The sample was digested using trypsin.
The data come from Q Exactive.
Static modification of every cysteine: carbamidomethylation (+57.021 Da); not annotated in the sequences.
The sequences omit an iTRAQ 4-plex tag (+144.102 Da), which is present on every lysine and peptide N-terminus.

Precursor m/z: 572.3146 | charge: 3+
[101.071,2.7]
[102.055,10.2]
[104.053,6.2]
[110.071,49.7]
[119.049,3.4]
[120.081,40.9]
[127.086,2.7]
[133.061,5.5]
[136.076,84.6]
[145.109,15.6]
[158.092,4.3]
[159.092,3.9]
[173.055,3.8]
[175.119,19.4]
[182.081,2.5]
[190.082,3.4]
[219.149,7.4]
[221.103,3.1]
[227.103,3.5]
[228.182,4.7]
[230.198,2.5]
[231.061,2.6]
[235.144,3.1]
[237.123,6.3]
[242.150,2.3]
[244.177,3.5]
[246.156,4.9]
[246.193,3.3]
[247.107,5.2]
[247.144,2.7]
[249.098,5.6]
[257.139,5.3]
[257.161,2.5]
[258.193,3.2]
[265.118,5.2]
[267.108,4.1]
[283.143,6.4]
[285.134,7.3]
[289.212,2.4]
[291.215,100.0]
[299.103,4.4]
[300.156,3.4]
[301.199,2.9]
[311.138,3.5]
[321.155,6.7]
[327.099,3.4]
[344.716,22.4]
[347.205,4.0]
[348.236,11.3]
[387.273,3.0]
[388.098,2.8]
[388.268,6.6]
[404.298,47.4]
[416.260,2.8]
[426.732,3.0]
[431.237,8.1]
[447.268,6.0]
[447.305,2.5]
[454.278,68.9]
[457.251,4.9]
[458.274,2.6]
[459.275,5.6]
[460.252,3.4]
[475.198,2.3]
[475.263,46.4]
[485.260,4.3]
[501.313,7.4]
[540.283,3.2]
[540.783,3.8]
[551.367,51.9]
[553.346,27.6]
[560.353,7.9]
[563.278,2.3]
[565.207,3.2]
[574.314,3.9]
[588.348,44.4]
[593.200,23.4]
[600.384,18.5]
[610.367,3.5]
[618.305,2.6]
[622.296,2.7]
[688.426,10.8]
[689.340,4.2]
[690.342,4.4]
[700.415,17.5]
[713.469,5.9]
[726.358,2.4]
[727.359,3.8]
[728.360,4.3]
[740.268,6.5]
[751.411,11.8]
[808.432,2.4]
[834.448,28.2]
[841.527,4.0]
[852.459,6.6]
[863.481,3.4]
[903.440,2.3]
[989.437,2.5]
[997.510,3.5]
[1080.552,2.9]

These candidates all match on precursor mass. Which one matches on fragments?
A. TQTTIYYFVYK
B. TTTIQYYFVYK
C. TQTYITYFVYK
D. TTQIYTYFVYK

Answer: D, TTQIYTYFVYK. Matched ions (b and y): 8 for A, 8 for B, 9 for C and 11 for D.

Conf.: almost certain
Annotation:
mz,ion
291.215,y1 +K
454.278,y2 +Y
553.346,y3 +V
700.415,y4 +F
863.481,y5 +Y
246.156,b1 +T
347.205,b2 +T
475.263,b3 +Q
588.348,b4 +I
751.411,b5 +Y
852.459,b6 +T
457.251,b3-H2O
834.448,b6-H2O
997.510,b7-H2O
447.268,a3
560.353,a4
219.149,internal-FV-CO
237.123,internal-YT-CO
242.150,internal-QI
247.107,internal-YT-H2O
247.144,internal-FV
265.118,internal-YT
283.143,internal-YF-CO
311.138,internal-YF
101.071,immonium Q
120.081,immonium F
136.076,immonium Y
145.109,intact tag